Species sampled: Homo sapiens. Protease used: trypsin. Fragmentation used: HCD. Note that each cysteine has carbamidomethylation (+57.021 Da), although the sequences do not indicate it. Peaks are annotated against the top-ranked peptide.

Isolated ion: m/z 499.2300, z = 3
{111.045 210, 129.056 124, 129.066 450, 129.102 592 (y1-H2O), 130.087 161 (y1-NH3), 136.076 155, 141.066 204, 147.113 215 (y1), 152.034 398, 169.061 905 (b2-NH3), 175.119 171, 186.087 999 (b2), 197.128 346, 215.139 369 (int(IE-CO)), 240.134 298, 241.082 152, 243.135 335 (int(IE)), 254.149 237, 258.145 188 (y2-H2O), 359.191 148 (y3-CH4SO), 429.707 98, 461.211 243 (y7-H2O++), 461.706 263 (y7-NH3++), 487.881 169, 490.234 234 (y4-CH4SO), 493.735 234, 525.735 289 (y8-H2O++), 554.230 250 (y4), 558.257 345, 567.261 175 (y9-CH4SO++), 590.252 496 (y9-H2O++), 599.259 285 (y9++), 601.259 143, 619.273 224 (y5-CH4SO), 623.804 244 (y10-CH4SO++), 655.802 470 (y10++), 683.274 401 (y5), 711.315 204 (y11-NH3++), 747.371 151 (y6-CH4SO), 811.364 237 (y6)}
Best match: GQIEEQKEMM[+15.9949]EK
Reliability: fair
Alternative assignments: GQIEEQKEM[+15.9949]MEK - speculative
Same sequence; the site is what is uncertain.
Protein: Pre-mRNA-processing factor 6 (PRPF6, O94906)
Location: 716-727
Measured neutral mass: 1494.668 Da